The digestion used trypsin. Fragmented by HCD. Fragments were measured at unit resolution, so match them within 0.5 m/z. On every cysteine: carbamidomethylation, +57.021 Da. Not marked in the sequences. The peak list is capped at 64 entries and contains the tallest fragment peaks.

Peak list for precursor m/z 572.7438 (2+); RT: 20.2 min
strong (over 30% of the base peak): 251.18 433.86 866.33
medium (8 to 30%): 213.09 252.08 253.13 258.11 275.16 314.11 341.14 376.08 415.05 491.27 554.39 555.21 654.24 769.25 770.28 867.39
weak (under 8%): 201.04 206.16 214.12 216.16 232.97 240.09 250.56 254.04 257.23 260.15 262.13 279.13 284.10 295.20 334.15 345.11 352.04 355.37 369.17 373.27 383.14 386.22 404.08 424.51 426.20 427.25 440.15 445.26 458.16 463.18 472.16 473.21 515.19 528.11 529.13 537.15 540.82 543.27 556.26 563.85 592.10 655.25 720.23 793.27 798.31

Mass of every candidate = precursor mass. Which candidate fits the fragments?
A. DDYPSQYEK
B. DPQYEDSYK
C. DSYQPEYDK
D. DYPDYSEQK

The answer is D, DYPDYSEQK. Matching b and y ions: 6 for A, 3 for B, 5 for C and 10 for D.

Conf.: very strong, 99%
What each peak is: 251.18: a(2) | 257.23: y(2)-H2O | 258.11: y(2)-NH3 | 275.16: y(2) | 279.13: b(2) | 376.08: b(3) | 386.22: y(3)-H2O | 433.86: y(7) 2+ | 463.18: a(4) | 491.27: y(4) | 654.24: b(5) or y(5) | 769.25: y(6) | 770.28: y(6) iso1 | 866.33: y(7) | 867.39: y(7) iso1